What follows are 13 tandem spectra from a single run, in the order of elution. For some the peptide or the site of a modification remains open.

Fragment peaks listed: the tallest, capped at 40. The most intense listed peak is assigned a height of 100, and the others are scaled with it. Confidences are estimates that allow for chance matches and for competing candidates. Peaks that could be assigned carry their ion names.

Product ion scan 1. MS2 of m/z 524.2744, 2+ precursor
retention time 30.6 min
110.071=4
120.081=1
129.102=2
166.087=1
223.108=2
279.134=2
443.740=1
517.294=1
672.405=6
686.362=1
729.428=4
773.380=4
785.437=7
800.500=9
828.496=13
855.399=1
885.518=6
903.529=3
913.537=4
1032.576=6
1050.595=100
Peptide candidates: unidentified

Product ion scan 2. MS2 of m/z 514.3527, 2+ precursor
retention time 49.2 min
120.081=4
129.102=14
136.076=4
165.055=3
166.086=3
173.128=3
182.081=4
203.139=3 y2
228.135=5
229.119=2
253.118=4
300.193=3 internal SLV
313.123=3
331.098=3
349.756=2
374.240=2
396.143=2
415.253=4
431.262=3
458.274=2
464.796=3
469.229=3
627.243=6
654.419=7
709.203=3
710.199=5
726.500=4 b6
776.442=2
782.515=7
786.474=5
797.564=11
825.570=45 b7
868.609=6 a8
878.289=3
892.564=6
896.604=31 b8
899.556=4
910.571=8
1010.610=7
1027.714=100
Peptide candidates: {"RKIKSLVAL": "doubtful, 30%", "none of these": "leaning, 70%"}
Probably co-isolated: KLAEIVKQV (2+), giving y3 374.240, b6 654.419, b7 782.515, y7 786.474, y8 899.556, b8 910.571

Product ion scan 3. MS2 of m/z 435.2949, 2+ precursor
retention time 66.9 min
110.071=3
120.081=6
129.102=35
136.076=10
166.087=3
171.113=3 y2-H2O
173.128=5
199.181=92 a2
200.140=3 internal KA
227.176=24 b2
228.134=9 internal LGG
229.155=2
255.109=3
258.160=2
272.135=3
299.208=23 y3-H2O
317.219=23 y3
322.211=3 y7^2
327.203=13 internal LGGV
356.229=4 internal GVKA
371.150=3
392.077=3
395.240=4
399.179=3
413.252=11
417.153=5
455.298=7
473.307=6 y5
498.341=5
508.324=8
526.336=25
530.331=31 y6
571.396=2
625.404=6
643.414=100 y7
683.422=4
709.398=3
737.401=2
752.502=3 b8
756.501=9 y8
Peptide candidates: {"IILGGVKAV": "confident, 98%"}
PTMs: none
Calculated mass: 868.5746 Da
Protein: Ubiquitin-like modifier-activating enzyme 1 (UBA1, P22314)

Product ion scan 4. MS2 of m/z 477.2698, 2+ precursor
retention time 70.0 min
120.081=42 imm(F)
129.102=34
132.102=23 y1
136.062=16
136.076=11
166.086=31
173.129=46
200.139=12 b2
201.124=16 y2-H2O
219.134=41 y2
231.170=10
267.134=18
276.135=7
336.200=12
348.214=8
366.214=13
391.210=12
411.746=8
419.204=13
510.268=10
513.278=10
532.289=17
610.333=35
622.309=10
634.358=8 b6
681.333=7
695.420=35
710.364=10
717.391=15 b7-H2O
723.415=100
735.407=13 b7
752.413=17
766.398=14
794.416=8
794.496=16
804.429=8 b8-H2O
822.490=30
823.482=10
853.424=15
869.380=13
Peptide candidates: {"AKISSFTSL": "fairly confident, 90%"}
PTMs: none
Calculated mass: 952.5229 Da
Protein: Spatacsin (SPG11, Q96JI7)

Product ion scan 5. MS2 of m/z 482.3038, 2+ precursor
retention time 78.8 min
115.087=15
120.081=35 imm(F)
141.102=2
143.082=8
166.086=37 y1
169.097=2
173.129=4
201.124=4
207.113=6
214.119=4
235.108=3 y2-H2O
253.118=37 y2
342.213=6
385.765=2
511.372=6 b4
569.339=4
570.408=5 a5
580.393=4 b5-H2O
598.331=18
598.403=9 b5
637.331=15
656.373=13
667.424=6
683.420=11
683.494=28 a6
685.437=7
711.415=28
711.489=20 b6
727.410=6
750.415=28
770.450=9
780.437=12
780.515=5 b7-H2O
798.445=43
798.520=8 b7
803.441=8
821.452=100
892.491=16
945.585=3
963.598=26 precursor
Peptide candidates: {"RKLISISF": "fairly confident, 85%", "none of these": "doubtful, 15%"}
PTMs: none
Calculated mass: 962.5913 Da
Probably co-isolated: AAALRDLSF (2+), giving b2 143.082, b3 214.119, b6 598.331, y5 637.331, b7 711.415, y6 750.415, b8 798.445, y7 821.452, y8 892.491

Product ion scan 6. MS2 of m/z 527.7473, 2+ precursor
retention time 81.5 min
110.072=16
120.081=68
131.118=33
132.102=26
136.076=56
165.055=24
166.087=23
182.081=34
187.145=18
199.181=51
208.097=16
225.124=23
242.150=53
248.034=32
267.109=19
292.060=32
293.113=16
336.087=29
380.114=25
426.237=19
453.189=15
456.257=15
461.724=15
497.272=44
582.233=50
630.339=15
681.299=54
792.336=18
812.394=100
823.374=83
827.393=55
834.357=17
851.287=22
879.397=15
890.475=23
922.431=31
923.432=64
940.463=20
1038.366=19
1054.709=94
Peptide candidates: no reliable match

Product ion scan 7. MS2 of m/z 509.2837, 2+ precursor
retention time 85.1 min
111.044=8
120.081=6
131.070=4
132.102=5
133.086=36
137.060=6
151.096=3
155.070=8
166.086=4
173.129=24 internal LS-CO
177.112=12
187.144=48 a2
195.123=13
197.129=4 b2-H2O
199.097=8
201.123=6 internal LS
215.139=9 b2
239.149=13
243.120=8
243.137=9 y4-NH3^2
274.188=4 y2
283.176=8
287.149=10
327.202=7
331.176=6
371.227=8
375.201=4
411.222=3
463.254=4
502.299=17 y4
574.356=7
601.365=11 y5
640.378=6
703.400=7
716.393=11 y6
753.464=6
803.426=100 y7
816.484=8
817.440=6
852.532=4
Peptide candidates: {"TLSDVLDRV": "confident, 98%"}
PTMs: none
Calculated mass: 1016.5502 Da
Protein: Dual E2 ubiquitin-conjugating enzyme/E3 ubiquitin-protein ligase BIRC6 (BIRC6, Q9NR09)

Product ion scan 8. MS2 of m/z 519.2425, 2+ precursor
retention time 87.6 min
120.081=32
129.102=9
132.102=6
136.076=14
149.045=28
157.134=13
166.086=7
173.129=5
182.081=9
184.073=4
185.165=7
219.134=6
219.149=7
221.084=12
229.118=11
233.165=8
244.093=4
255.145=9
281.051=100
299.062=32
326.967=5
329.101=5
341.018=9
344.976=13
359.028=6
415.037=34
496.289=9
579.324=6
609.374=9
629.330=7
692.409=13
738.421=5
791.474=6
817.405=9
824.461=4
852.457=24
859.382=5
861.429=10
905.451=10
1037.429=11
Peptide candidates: no peptide assigned

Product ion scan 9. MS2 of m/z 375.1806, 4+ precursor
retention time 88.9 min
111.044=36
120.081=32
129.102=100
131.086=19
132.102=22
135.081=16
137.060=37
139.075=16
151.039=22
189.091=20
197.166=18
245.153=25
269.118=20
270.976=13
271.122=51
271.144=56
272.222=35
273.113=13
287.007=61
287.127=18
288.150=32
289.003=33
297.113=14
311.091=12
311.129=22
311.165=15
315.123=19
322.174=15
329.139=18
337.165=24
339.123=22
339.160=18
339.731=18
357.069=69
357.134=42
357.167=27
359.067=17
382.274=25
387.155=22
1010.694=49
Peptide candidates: unassigned

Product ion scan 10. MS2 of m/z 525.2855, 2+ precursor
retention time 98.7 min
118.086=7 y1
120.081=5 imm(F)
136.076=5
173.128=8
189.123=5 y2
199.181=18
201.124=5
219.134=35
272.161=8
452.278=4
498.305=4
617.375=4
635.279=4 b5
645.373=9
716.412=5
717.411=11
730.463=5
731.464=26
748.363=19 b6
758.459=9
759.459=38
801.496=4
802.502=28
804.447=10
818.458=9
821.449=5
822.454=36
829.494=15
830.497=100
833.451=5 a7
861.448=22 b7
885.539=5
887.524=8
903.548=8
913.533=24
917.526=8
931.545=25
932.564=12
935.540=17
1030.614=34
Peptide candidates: {"DRFSELLAV": "leaning, 80%", "none of these": "doubtful, 20%"}
Probably co-isolated: LLDRFLATV (2+), giving y2 219.134, b4 498.305, b5 645.373, b6 758.459, y7 821.449, b7 829.494

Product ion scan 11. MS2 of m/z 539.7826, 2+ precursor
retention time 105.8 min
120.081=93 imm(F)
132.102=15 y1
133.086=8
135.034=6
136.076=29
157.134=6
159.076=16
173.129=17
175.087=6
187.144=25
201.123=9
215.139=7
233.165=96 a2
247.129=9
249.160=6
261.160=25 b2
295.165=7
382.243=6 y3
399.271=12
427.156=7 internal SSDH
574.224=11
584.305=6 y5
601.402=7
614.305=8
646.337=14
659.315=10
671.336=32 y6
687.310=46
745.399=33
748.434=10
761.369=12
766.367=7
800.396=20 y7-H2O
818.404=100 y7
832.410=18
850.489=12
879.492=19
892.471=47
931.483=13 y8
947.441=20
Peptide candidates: {"FLFSSDHLI": "confident, 99%"}
PTMs: none
Calculated mass: 1077.5495 Da
Protein: Unconventional myosin-Ib (MYO1B, O43795)

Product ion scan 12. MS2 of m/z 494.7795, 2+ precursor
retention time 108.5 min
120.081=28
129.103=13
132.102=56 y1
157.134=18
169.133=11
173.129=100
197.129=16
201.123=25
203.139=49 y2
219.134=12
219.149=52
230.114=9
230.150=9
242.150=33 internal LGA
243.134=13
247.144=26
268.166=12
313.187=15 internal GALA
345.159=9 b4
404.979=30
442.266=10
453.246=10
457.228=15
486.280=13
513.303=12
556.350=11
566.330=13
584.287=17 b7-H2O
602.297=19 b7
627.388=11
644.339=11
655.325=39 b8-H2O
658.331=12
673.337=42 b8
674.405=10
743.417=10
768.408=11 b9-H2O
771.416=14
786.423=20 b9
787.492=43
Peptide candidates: {"AAMASLGALAL": "fairly confident, 95%"}
PTMs: none
Calculated mass: 987.5423 Da
Protein: Translocon-associated protein subunit delta (SSR4, P51571)

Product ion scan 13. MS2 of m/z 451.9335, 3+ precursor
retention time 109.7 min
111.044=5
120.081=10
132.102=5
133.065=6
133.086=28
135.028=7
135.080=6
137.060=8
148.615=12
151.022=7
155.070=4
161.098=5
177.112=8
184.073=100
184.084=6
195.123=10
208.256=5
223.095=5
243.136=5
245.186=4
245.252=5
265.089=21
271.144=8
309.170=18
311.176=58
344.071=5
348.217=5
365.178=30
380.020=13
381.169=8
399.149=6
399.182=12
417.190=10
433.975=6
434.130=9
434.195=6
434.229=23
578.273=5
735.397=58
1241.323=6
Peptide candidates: none found

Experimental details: Organism: Homo sapiens. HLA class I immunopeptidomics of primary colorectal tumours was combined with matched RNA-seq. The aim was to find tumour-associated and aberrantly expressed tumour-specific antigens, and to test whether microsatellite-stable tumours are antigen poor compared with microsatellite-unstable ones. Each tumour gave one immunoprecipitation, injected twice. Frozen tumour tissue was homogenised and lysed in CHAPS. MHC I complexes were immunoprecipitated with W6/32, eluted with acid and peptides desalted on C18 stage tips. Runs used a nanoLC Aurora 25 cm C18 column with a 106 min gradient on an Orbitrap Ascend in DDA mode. Recorded for this sample: material: primary tumor tissue (colon); clinical group: colorectal adenocarcinoma; extract: HLA class I peptides (W6/32 immunoprecipitation). No protease was used to prepare these peptides. Data were collected on Orbitrap Ascend.